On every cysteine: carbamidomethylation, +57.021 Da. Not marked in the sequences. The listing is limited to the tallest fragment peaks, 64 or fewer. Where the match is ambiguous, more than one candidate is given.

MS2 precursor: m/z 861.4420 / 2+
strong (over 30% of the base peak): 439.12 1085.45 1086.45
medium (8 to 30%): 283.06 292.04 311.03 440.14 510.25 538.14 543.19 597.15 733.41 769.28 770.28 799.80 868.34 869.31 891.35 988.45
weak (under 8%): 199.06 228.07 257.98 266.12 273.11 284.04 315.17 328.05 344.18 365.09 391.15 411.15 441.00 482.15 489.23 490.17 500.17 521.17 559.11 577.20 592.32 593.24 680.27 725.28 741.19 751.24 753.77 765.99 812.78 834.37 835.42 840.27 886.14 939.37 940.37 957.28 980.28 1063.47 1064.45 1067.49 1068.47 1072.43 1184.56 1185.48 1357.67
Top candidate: FYQVVPPSEADTAVAK
Probability correct: 0.90
Monoisotopic mass: 1720.8672 Da | Mass error: +1.3 ppm | Intensity explained: 49% | Protein: glutamate synthase (ferredoxin) (Tery_0466, Q119A1) | Protein's organism: Trichodesmium erythraeum | Residues whose order the peaks leave open: F1-Y2, S8-D11, T12-K16
Identified fragments: y5 = 489.23; y9 = 891.35; y10 = 988.45; y11 = 1085.45; y11++ = 543.19; y12 = 1184.56; b2 = 311.03; b3 = 439.12; b4 = 538.14; y11-H2O = 1067.49; b4-NH3 = 521.17; a2 = 283.06; a3 = 411.15; a4 = 510.25; b3 isotope = 440.14; y11 isotope = 1086.45; y12 isotope = 1185.48

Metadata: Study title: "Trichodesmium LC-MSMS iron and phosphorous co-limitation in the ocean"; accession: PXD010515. Organism of origin: Trichodesmium erythraeum IMS101. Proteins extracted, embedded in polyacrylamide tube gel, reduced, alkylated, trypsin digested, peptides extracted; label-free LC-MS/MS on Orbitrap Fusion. Conditions of this sample: strain: IMS101. The digest was prepared with trypsin. Mass spectrometer used: Orbitrap Fusion. The fragment scans are low resolution (about ±0.5 m/z).